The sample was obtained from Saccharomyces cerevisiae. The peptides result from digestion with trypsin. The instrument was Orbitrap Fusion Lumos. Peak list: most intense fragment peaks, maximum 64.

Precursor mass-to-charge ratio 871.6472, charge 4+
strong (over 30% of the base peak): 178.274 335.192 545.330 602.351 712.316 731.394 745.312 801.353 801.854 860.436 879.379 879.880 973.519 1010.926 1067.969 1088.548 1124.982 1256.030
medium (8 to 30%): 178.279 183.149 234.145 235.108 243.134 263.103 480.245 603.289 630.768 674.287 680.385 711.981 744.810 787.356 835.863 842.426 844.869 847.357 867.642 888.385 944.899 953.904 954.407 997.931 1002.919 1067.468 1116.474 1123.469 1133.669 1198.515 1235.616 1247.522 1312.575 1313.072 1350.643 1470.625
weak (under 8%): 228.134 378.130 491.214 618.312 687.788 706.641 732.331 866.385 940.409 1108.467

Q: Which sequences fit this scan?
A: RFSPDEDFEHNNLSSMNLDFDIEEGPITSK
Match confidence: 0.99
Alternative assignments: none close

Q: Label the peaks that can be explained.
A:
  228.134 internal NL
  234.145 y2
  235.108 internal FS
  243.134 internal IE
  263.103 internal DF
  335.192 y3
  378.130 internal DFD
  491.214 internal LDFD
  545.330 y5
  602.351 y6
  603.289 b5
  618.312 y11++
  630.768 b10++
  674.287 b17+++
  687.788 b11++
  711.981 b18+++
  731.394 y7
  732.331 b6
  744.810 b12++
  745.312 b12++ M+1
  801.353 b13++
  801.854 b13++ M+1
  835.863 b14-H2O++
  842.426 y8-H2O
  844.869 b14++
  847.357 b7
  860.436 y8
  879.379 b15-H2O++
  879.880 b15-H2O++ M+1
  888.385 b15++
  944.899 b16-H2O++
  953.904 b16++
  954.407 b16++ M+1
  973.519 y9
  1010.926 b17++
  1067.468 b18++
  1067.969 b18++ M+1
  1088.548 y10
  1116.474 b19-NH3++
  1123.469 b9
  1124.982 b19++
  1198.515 b20++
  1235.616 y11
  1247.522 b21-NH3++
  1256.030 b21++
  1312.575 b22++
  1313.072 b22++ M+1
  1350.643 y12

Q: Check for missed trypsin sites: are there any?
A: 1; cleavage was missed after R1.

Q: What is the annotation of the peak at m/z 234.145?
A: m/z 234.145, ion y2, the last 2 residues (SK), charge 1+.